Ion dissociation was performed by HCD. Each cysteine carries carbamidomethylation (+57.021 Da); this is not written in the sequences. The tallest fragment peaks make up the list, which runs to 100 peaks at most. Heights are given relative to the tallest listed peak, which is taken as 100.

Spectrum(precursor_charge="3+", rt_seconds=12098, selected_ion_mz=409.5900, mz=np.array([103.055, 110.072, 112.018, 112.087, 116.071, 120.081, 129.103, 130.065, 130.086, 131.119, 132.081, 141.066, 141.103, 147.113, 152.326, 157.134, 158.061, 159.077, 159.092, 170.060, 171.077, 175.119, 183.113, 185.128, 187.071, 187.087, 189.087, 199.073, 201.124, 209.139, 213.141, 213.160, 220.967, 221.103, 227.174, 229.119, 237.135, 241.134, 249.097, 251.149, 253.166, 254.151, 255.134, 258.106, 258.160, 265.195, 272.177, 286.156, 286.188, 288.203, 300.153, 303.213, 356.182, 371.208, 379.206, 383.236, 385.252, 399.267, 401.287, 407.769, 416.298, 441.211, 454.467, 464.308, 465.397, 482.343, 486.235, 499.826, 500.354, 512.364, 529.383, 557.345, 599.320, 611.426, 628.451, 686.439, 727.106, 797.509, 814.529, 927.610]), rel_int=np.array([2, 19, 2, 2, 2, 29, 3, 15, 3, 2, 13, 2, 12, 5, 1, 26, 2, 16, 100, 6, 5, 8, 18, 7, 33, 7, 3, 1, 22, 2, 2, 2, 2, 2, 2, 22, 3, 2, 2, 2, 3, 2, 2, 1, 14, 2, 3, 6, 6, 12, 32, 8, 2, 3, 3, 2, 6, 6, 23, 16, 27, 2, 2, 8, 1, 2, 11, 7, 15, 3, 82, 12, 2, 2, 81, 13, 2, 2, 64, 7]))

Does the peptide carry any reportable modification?
No reportable modification.

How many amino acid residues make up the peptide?
The peptide has 10 residues.

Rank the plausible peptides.
LDALWVLLRK (99%)

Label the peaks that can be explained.
112.087 = imm R-NH3, 129.103 = y1-H2O, 130.086 = y1-NH3, 147.113 = y1, 157.134 = int AL-CO, 159.077 = int DA-CO, 159.092 = imm W, 185.128 = int AL, 187.071 = int DA, 201.124 = a2, 213.160 = int VL, 227.174 = int LL, 229.119 = b2, 258.160 = int WV-CO, 265.195 = y4++, 286.156 = int WV, 286.188 = y2-NH3, 300.153 = b3, 303.213 = y2, 371.208 = int ALW, 399.267 = y3-NH3, 407.769 = y6++, 416.298 = y3, 464.308 = y7++, 482.343 = int VLLR, 486.235 = int DALW, 499.826 = y8++, 529.383 = y4, 557.345 = y9++, 599.320 = b5, 611.426 = y5-NH3, 628.451 = y5, 797.509 = y6-NH3, 814.529 = y6, 927.610 = y7

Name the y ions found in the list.
y1, y2, y3, y4, y5, y6, y7, y8 and y9.

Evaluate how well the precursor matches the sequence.
Taking 409.5922 as the calculated m/z, the error equals -5.3 ppm.

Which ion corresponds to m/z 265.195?
m/z 265.195 = y4++; the last 4 residues (LLRK), charge 2+.